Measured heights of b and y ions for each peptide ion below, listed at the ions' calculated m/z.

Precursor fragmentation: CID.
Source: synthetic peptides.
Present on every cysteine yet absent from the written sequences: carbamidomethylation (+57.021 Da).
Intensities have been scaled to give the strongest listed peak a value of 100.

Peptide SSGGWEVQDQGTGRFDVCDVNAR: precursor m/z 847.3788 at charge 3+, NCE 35
1707.74, 1 "b16"
1466.68, 1 "y13"
1445.64, 1 "b14"
1409.66, 1 "y12"
1308.61, 2 "y11"
1289.54, 1 "b13"
1251.59, 2 "y10"
1232.52, 3 "b12"
1183.53, 9 "y21(2+)"
1183.51, 9 "b22(2+)"
1155.02, 4 "y20(2+)"
1147.99, 8 "b21(2+)"
1126.51, 26 "y19(2+)"
1095.49, 8 "y9"
1090.97, 6 "b20(2+)"
1074.45, 8 "b10"
1041.43, 5 "b19(2+)"
1033.47, 99 "y18(2+)"
983.92, 4 "b18(2+)"
968.95, 100 "y17(2+)"
948.42, 13 "y8"
946.39, 14 "b9"
919.42, 90 "y16(2+)"
903.91, 6 "b17(2+)"
855.39, 23 "y15(2+)"
854.37, 2 "b16(2+)"
833.39, 21 "y7"
831.36, 20 "b8"
797.87, 38 "y14(2+)"
796.86, 7 "b15(2+)"
734.33, 62 "y6"
733.84, 25 "y13(2+)"
723.32, 10 "b14(2+)"
705.33, 12 "y12(2+)"
703.30, 17 "b7"
654.81, 28 "y11(2+)"
626.30, 12 "y10(2+)"
604.24, 15 "b6"
574.29, 8 "y5"
548.25, 3 "y9(2+)"
475.19, 8 "b5"
474.71, 1 "y8(2+)"
459.27, 11 "y4"
417.20, 2 "y7(2+)"
360.20, 3 "y3"
289.11, 2 "b4"
246.16, 1 "y2"

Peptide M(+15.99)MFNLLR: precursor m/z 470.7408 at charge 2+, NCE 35
793.44, 8 "y6"
766.36, 10 "b6"
662.40, 100 "y5"
653.28, 13 "b5"
540.19, 5 "b4"
515.33, 35 "y4"
426.15, 23 "b3"
401.29, 12 "y3"
331.70, 1 "y5(2+)"
288.20, 25 "y2"
279.08, 24 "b2"
258.17, 1 "y4(2+)"
175.12, 16 "y1"

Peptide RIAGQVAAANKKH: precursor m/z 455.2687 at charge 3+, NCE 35
1080.63, 5 "b11"
1023.57, 1 "y10"
952.53, 4 "b10"
838.49, 5 "y8"
767.45, 6 "b8"
739.42, 6 "y7"
696.42, 7 "b7"
668.38, 14 "y6"
625.38, 15 "b6"
604.86, 100 "b12(2+)"
597.35, 17 "y5"
547.81, 1 "y11(2+)"
540.82, 3 "b11(2+)"
526.31, 25 "y4"
512.29, 1 "y10(2+)"
476.77, 1 "b10(2+)"
419.75, 4 "y8(2+)"
412.27, 3 "y3"
398.25, 2 "b4"
384.23, 5 "b8(2+)"
370.21, 8 "y7(2+)"
348.71, 8 "b7(2+)"
341.23, 1 "b3"
334.70, 5 "y6(2+)"
313.19, 6 "b6(2+)"
299.18, 3 "y5(2+)"
284.17, 1 "y2"
270.19, 1 "b2"
263.66, 3 "y4(2+)"
206.64, 1 "y3(2+)"
171.12, 1 "b3(2+)"
156.08, 21 "y1"